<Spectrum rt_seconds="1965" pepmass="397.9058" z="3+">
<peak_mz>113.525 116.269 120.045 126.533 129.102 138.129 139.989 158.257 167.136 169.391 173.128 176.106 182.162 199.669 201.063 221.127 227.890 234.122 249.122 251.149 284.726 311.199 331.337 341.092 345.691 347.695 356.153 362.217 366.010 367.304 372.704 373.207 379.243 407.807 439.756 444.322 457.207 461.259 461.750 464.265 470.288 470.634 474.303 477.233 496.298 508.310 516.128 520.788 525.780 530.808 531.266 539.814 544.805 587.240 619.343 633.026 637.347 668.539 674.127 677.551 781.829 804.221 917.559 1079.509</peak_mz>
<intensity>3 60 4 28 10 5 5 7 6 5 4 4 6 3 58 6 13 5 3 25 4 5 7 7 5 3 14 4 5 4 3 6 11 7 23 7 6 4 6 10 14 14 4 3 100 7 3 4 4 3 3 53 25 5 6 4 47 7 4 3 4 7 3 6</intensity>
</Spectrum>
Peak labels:
  373.21 y3
  439.76 y8++
  496.30 y9++
  539.81 y10++
  129.10 y1-H2O
  530.81 y10-H2O++
  173.13 a2
Call: LSIVGHLVPEK
Reliability: 90%
Mods: none; Mass error: -5.6 ppm; Bonds covered: 4 of 10; Observed mass: 1190.696 Da; Residues the ladder does not order: V4-V8, P9-K11

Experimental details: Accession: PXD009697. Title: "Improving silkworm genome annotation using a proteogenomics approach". The material is from Bombyx mori. Enzymatic digestion was performed using trypsin. These spectra were measured on LTQ Orbitrap.